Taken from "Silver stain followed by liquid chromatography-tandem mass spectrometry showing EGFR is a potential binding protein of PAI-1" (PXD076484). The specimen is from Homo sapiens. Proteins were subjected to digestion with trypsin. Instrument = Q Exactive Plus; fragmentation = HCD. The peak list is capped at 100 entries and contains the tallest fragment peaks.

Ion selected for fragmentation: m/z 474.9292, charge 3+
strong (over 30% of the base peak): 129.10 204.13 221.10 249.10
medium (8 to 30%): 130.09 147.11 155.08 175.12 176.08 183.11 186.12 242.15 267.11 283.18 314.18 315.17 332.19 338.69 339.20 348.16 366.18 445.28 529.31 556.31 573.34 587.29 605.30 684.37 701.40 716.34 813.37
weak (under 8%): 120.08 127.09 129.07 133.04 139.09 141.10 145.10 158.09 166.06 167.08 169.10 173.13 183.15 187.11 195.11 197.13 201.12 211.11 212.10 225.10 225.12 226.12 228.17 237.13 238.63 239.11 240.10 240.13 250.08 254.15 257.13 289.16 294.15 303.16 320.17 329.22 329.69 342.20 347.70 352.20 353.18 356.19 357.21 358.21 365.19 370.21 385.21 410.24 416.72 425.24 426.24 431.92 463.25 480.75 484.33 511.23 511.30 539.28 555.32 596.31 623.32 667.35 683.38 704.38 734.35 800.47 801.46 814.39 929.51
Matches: {"EHVKEVQQLQGK": "firm"}
Mods: none
Monoisotopic mass: 1421.7627 Da
Matched intensity: 59%
Bonds covered: 11 of 11
Protein match: Ribosome-binding protein 1 (RRBP1, Q9P2E9)
Location: 768-779
Taxon: Homo sapiens
Neutral mass: 1421.766 Da
Fragment matches: y1-H2O (129.10); y1-NH3 (130.09); y1 (147.11); y2-H2O (186.12); y2-NH3 (187.11); y2 (204.13); internal-VK (228.17); internal-HV (237.13); b4-H2O(2+) (238.63); a2 (239.11); internal-QL (242.15); b2-H2O (249.10); internal-QQ (257.13); b2 (267.11); b5-H2O(2+) (303.16); y3-H2O (314.18); y3-NH3 (315.17); y3 (332.19); b3-H2O (348.16); b6-NH3(2+) (353.18); internal-VQQ (356.19); internal-VKE (357.21); b3 (366.18); internal-QQL (370.21); b7-H2O(2+) (416.72); y11(3+) (431.92); y4 (445.28); b8-H2O(2+) (480.75); y9(2+) (529.31); y5-NH3 (556.31); y5 (573.34); b5-H2O (605.30); b5 (623.32); y6-NH3 (684.37); y6 (701.40); b6-H2O (704.38); y8 (929.51)